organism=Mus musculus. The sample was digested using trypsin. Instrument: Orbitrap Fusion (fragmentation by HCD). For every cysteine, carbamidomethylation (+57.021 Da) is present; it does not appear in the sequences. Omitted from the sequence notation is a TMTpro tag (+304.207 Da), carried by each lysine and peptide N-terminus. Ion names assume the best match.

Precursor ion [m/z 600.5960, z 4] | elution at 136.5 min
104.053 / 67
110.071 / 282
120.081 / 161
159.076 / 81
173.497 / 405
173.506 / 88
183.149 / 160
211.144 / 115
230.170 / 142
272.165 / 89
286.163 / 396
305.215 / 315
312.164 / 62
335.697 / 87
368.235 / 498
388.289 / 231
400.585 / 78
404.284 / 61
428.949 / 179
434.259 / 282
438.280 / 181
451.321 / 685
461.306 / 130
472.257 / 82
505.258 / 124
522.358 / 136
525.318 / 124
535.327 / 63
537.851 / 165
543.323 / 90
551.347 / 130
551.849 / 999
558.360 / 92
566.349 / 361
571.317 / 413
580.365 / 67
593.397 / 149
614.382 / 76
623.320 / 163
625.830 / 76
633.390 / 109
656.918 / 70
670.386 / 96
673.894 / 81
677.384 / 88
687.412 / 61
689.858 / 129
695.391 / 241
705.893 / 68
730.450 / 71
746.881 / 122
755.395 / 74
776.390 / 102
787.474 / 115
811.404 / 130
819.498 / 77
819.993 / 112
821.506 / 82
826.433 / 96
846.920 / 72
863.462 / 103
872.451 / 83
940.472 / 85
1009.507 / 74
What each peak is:
y(1) 451.321
y(2) 566.349
y(3) 695.391
y(4) 826.433
y(5) 940.472
b(1) 434.259
b(2) 571.317
b(2) 2+ 286.163
b(3) 670.386
b(3) 2+ 335.697
b(4) 2+ 551.849
b(4) 3+ 368.235
b(5) 3+ 400.585
b(6) 2+ 656.918
b(6) 3+ 438.280
b(7) 2+ 730.450
b(8) 2+ 787.474
b(8) 3+ 525.318
y(3)-H2O 677.384
a(2) 543.323
int. PL-CO 183.149
int. PL 211.144
int. PLFN 472.257
M immonium 104.053
H immonium 110.071
F immonium 120.081
intact tag 305.215
Best hit: EHVKPLFNMEDK
Confidence: 99%
Elemental formula: C90[13C]21H178N20[15N]6O29S | Intensity explained: 60% | Protein's organism: Mus musculus | Measured neutral mass: 2398.355 Da | Residues the ladder does not order: none